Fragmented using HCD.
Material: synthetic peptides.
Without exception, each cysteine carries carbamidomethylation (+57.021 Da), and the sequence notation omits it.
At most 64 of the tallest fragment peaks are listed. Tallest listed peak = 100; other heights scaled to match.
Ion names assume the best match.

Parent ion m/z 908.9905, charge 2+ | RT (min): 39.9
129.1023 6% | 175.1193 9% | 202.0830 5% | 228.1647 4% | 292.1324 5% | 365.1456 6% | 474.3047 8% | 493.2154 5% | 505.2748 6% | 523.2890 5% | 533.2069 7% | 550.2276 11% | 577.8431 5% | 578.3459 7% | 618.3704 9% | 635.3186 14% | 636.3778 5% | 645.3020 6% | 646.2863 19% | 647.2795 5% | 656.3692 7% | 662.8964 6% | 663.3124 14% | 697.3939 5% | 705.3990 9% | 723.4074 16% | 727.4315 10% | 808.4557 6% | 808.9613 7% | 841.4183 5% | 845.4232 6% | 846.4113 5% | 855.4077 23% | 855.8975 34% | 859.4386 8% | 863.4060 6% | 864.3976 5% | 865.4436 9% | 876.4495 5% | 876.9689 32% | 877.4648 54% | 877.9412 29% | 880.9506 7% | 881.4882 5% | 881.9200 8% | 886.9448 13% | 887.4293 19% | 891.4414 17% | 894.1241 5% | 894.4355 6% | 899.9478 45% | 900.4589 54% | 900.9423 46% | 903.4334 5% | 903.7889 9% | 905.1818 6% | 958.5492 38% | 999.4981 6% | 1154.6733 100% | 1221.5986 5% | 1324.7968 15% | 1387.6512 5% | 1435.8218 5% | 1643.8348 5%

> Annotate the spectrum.
y1 +R at 175.12 | y4 +SIV at 474.30 | y8 at 958.55 | y10 +PV at 1154.67 | y10++ at 577.84 | y12 +GL at 1324.80 | y12++ at 662.90 | y14++ +YQ at 808.46 | b2 +SN at 202.08 | b3 +Y at 365.15 | b5 +QG at 550.23 | b6 +L at 663.31 | b8 +PV at 859.44 | y13-NH3 at 1435.82 | b5-NH3 at 533.21 | b6-H2O at 645.30 | b6-NH3 at 646.29 | b8-H2O at 841.42 | a6 at 635.32 | y10++ iso1 at 578.35 | y14++ iso1 at 808.96

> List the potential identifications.
SNYQGLPVPCVKSIVR
How sure: 99%